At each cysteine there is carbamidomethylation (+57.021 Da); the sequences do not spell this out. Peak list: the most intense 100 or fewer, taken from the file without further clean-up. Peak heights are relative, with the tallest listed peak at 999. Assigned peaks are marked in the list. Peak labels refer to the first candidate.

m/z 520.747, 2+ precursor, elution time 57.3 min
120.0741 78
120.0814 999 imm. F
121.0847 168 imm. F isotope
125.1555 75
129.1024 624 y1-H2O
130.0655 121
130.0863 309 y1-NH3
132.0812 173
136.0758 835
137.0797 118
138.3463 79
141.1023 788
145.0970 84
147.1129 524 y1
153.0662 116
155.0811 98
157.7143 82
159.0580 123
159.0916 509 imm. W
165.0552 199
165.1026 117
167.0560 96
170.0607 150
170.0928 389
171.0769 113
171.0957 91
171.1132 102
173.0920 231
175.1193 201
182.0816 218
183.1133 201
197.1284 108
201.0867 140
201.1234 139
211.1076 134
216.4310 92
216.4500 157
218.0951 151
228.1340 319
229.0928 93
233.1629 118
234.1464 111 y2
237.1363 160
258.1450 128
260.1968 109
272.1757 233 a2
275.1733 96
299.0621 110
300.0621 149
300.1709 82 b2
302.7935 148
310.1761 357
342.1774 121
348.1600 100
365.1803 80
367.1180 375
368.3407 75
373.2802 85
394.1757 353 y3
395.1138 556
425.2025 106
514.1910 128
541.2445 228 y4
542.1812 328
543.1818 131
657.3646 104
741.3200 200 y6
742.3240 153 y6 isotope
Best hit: IWAEFCSK
Estimated probability: 99%
Elemental formula: C48H69N11O13S
Matched intensity: 31%
Cleavages seen: 5 of 7
Species: Proteus mirabilis
Measured neutral mass: 1039.479 Da

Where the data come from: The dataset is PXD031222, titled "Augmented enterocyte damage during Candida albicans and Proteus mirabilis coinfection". Species listed for the study: Candida albicans and Proteus mirabilis HI4320. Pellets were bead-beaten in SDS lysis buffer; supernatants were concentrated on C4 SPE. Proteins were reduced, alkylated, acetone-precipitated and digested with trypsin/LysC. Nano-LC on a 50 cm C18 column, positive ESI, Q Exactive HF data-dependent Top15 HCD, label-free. Protease used: trypsin. Run on Q Exactive HF.